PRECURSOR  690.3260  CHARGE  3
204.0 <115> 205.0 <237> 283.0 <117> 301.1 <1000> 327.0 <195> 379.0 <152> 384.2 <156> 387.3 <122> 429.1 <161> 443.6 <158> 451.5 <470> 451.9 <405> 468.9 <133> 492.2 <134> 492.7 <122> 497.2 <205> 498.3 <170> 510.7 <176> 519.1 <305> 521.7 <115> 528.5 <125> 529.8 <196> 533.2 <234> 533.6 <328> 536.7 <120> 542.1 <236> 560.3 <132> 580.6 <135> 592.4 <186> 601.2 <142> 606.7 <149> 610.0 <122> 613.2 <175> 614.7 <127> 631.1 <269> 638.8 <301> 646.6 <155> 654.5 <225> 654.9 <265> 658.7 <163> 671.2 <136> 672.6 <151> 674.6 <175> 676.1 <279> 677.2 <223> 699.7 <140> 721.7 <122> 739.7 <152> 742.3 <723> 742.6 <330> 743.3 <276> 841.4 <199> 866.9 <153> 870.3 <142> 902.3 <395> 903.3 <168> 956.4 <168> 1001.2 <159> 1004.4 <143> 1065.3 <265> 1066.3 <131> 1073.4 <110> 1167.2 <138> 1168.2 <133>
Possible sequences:
1) M(+15.99)GN(+0.98)GKGNPEYYVAEIQPGK | more likely than not, 80%
2) M(+15.99)GNGKGN(+0.98)PEYYVAEIQPGK | less likely, 15%
Too few site-determining ions to place the modification firmly.
Taxon: Cupriavidus necator; Observed mass: 2067.956 Da
Annotated peaks under the best match:
ion	m/z
y2	204.0
b2	205.0
y3	301.1
b8++	387.3
y4	429.1
b9++	451.5
b10++	533.6
y5	542.1
b11++	614.7
y6	671.2
b7	676.1
b13++	699.7
y7	742.3
y8	841.4
b9	902.3
b9 iso1	903.3
y9	1004.4
b10	1065.3
b10 iso1	1066.3

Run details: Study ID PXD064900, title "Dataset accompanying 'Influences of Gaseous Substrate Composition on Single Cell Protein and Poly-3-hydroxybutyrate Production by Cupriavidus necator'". This sample is of Cupriavidus necator H16 origin. Sample conditions: strain: H16 (ATCC 17699); material: cell pellet; medium: defined minimal medium DSM 55 modified. Proteolytic enzyme: trypsin. Mass spectrometer: Orbitrap Fusion Lumos. Low-resolution MS/MS; allow 0.5 m/z on fragment masses.